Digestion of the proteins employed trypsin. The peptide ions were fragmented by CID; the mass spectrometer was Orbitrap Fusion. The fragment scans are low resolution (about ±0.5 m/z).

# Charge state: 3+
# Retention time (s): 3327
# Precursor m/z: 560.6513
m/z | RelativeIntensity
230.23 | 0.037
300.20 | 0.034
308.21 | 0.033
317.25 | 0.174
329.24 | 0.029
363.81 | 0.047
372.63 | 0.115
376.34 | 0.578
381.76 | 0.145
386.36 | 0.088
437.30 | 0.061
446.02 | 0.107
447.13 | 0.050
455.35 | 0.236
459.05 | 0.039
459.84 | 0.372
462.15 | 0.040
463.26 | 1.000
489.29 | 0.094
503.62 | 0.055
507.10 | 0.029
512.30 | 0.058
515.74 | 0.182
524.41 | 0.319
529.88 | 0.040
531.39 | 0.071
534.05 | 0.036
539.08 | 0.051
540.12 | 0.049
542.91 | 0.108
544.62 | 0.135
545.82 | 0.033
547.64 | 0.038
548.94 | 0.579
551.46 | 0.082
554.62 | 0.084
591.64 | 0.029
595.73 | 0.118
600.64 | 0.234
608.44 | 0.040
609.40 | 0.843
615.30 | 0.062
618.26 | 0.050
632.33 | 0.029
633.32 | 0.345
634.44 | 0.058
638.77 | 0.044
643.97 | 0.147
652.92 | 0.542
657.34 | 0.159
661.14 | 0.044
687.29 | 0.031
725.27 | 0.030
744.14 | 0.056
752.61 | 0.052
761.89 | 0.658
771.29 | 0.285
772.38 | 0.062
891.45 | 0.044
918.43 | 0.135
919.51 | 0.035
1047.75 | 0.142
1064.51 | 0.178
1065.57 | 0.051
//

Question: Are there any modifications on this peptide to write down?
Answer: Yes, it has a TMT 6/10/11-plex tag on the N-terminus, acetylation on K8 and a TMT 6/10/11-plex tag on K10.

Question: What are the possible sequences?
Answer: (tmt)-DVNVNFEK(ac)SK(tmt) 99%

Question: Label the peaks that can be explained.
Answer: 317.25 [a_1 or y_3++], 376.34 [y_1], 381.76 [y_4++], 386.36 [b_5++], 455.35 [y_5++], 459.84 [b_6++], 463.26 [y_2], 512.30 [y_6++], 515.74 [b_7-H2O++ or b_7-NH3++], 524.41 [b_7++], 554.62 [precursor-H2O+++], 609.40 [b_8++], 615.30 [y_3-H2O], 633.32 [y_3], 634.44 [y_3 13C], 643.97 [b_9-H2O++], 652.92 [b_9++], 657.34 [b_4], 771.29 [b_5], 772.38 [b_5 13C], 891.45 [y_5-H2O], 918.43 [b_6], 919.51 [b_6 13C]

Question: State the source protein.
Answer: Prostaglandin E synthase 3 (PTGES3, Q15185), residues 26 to 35.

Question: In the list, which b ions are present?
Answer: b4, b5, b6, b7, b8 and b9.

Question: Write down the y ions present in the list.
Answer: y1, y2, y3, y4, y5 and y6.